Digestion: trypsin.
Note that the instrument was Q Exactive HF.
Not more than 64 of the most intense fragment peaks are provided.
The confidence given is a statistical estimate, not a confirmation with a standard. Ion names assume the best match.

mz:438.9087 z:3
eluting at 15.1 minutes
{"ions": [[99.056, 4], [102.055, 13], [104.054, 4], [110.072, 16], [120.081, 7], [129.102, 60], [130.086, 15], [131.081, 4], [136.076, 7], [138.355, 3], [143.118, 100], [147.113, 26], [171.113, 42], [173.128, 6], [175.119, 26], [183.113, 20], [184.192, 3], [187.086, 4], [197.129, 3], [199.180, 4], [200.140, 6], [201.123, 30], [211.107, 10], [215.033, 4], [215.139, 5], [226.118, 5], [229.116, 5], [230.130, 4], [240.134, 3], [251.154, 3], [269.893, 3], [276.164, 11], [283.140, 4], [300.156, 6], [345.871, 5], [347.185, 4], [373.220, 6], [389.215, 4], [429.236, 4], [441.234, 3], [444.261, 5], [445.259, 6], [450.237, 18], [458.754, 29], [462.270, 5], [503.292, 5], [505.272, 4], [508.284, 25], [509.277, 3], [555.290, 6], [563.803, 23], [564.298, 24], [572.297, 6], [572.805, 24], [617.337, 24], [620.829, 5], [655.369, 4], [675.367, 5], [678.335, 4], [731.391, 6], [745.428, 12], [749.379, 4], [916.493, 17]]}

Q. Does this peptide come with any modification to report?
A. Negative.

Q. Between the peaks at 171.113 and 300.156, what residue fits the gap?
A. The gap comes to 129.043. The residue that fits is glutamate (E), residue mass 129.043.

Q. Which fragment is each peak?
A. 175.12: y1 +R | 276.16: y2 +T | 503.29: y4 +NL | 617.34: y5 +N | 745.43: y6 +K | 373.22: y6²⁺ | 916.49: y8 +GN | 458.75: y8²⁺ | 508.28: y9²⁺ +V | 572.81: y10²⁺ +E | 171.11: b2 +AV | 300.16: b3 +E | 450.24: y8-NH3²⁺ | 563.80: y10-H2O²⁺ | 564.30: y10-NH3²⁺ | 143.12: a2 | 197.13: internal-LT-H2O | 201.12: internal-VE-CO | 211.11: internal-VE-H2O | 215.14: internal-LT | 229.12: internal-VE | 102.06: immonium E

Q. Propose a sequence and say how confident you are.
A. {"AVEVGNKNNLTR": "very strong, 99%"}